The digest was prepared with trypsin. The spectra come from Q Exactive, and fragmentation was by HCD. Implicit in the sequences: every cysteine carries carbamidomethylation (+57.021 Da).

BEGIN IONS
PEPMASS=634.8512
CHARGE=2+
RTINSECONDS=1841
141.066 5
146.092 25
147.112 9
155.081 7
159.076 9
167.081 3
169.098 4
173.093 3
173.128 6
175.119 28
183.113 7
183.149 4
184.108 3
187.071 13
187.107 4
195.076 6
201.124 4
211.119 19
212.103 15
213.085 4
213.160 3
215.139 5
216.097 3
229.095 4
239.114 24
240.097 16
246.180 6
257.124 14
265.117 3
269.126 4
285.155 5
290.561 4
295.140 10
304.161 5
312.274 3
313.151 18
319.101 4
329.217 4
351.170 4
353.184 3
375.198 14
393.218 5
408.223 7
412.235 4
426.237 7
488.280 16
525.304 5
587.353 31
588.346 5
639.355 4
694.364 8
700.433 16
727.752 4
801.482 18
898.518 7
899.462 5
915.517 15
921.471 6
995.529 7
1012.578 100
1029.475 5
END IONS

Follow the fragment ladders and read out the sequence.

Precursor neutral mass is 1267.688 Da (m/z 634.8512, charge state 2+).

Start at 19.018 (water plus a proton) and follow the y series from the C-terminus:
y1 175.119: +156.101 = R
y2 304.161: +129.042 = E
y3 375.198: +71.037 = A
y4 488.280: +113.082 = L/I
y5 587.353: +99.073 = V
y6 700.433: +113.080 = L/I
y7 801.482: +101.049 = T
y8 915.517: +114.035 = N
y9 1012.578: +97.061 = P
The gap from the last y ion to the whole peptide (MH+) is 256.12, which corresponds to perhaps Q + Q

That gives (256.12 Da)PNTLVLAER; these steps do not settle the rest. L stands for leucine or isoleucine, which have the same mass.

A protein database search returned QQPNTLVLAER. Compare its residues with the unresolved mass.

The gap of 256.12 is QQ, calculated 256.117.
Calculated mass 1267.688 Da; observed 1267.688 Da.

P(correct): 99%
Peak annotations: 175.119 [y_1+]; 304.161 [y_2+]; 375.198 [y_3+]; 488.280 [y_4+]; 587.353 [y_5+]; 700.433 [y_6+]; 801.482 [y_7+]; 915.517 [y_8+]; 1012.578 [y_9+]; 257.124 [b_2+]; 239.114 [b_2-H2O+]; 240.097 [b_2-NH3+]; 184.108 [internal-PN-CO]; 212.103 [internal-PN]; 213.160 [internal-LV]; 215.139 [internal-TL]; 216.097 [internal-NT]; 295.140 [internal-PNT-H2O]; 313.151 [internal-PNT]; 426.237 [internal-PNTL]; 525.304 [internal-PNTLV]